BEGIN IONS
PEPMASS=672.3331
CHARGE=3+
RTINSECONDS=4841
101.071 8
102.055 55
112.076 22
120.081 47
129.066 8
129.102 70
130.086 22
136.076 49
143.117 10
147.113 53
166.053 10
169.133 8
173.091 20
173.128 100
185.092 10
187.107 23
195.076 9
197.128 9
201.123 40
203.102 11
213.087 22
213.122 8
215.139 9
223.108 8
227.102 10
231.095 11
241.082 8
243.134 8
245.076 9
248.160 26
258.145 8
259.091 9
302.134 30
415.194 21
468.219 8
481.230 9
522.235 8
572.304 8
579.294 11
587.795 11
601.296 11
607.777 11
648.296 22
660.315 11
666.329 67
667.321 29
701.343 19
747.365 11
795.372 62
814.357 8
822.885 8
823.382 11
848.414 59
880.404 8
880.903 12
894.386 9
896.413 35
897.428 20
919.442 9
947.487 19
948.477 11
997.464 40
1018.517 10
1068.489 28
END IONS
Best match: SLGGKEEFVATTESTTETK
Certainty: 0.99
Modifications: none
Calculated mass: 2013.9742 Da
Mass error: +1.6 ppm
Intensity explained: 64%
Measured neutral mass: 2013.977 Da
Residues whose order the peaks leave open: S1-L2, G4-E6, T15-E17
Fragment assignments: 147.113 = y1, 248.160 = y2, 579.294 = y5, 666.329 = y6, 795.372 = y7, 896.413 = y8, 997.464 = y9, 1068.489 = y10, 201.123 = b2, 258.145 = b3, 572.304 = b6, 701.343 = b7, 848.414 = b8, 947.487 = b9, 1018.517 = b10, 129.102 = y1-H2O, 130.086 = y1-NH3, 173.128 = a2, 173.091 = AT internal, 185.092 = TT-H2O internal, 203.102 = TT internal, 213.087 = TE-H2O internal, 231.095 = TE internal, 241.082 = EE-H2O internal, 259.091 = EE internal, 102.055 = immonium E, 120.081 = immonium F

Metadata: The sample was obtained from Homo sapiens. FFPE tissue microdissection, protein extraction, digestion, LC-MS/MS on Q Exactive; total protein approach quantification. Sample conditions: material: colorectal tissue, microdissected cells (FFPE); clinical group: adenoma. Tandem mass spectra were obtained by HCD.